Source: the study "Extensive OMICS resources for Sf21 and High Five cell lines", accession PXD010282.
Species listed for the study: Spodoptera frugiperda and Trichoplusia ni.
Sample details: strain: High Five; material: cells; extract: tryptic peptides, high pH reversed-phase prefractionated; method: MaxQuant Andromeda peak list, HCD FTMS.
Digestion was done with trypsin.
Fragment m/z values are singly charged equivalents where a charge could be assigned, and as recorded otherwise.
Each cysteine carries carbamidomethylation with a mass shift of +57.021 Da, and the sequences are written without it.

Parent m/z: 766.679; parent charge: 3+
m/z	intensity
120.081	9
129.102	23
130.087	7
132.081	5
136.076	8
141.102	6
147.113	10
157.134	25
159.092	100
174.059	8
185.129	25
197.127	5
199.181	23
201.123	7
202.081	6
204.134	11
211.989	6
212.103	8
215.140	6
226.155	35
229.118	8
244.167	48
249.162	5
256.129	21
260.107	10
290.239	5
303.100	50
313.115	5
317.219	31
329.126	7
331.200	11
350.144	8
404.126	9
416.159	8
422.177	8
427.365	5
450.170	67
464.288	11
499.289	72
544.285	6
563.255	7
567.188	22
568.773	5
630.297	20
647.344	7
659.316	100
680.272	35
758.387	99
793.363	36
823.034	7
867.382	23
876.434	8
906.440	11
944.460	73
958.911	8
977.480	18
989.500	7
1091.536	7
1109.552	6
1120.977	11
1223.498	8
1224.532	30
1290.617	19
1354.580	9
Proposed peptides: {"IIDCQYIDSDMWVCPASPK": "99%"}
Formula: C100H152N24O32S3
Backbone bonds with an ion: 10 of 18
From protein: Uncharacterized protein LOC113498483 isoform X1 (LOC113498483, A0A7E5W108)
Position in protein: 344-362
Organism: Trichoplusia ni
Precursor neutral mass: 2297.015 Da
Order not fixed by the main ion series: I1-Q5, D8-M11, P15-A16
Annotated peaks: y1-H2O 129.102 | y1-NH3 130.087 | immonium Y 136.076 | y1 147.113 | immonium W 159.092 | a2 199.181 | internal-ID-CO 201.123 | y2-H2O 226.155 | internal-ID 229.118 | y2 244.167 | internal-PAS 256.129 | internal-VC 260.107 | internal-CPA 329.126 | y3 331.200 | internal-DCQ 404.126 | internal-CPAS 416.159 | y5 499.289 | internal-DCQY 567.188 | b5 630.297 | y6 659.316 | y7 758.387 | b6 793.363 | b7 906.440 | y8 944.460 | b11 1354.580